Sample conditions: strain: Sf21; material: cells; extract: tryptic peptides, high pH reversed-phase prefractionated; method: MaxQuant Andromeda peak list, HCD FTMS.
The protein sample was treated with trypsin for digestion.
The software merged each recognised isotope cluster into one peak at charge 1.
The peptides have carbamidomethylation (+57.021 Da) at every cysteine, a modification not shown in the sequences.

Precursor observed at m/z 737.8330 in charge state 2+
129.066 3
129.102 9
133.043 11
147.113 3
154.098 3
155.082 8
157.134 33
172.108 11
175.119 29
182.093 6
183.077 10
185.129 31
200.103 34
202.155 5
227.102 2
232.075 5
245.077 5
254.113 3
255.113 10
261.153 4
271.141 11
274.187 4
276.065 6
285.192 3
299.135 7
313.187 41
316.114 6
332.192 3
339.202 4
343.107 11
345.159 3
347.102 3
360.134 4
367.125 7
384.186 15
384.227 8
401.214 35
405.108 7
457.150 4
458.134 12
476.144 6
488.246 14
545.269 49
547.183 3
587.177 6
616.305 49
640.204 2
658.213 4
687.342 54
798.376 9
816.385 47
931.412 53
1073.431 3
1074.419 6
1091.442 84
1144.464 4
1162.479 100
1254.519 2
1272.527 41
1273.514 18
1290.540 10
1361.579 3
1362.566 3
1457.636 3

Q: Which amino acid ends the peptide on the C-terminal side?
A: The residue is arginine (R).

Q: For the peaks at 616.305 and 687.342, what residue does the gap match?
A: The match is alanine (A): gap 71.037, residue mass 71.037.

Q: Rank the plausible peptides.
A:
1. LAQACDEAAGSPER	confident, 99%

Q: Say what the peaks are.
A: 175.119 y1; 401.214 y3; 488.246 y4; 545.269 y5; 616.305 y6; 687.342 y7; 816.385 y8; 931.412 y9; 1091.442 y10; 1162.479 y11; 1290.540 y12; 1361.579 y13; 185.129 b2; 313.187 b3; 384.227 b4; 384.186 y3-NH3; 798.376 y8-H2O; 1073.431 y10-H2O; 1074.419 y10-NH3; 1144.464 y11-H2O; 1272.527 y12-H2O; 1273.514 y12-NH3; 157.134 a2; 285.192 a3; 129.066 internal AG; 172.108 internal AQ-CO; 200.103 internal AQ; 227.102 internal PE; 232.075 internal AC; 245.077 internal DE; 271.141 internal AQA; 276.065 internal CD; 316.114 internal DEA; 347.102 internal ACD; 360.134 internal QAC; 405.108 internal CDE; 476.144 internal ACDE; 133.043 immonium C(cam)

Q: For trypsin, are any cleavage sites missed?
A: Zero missed sites.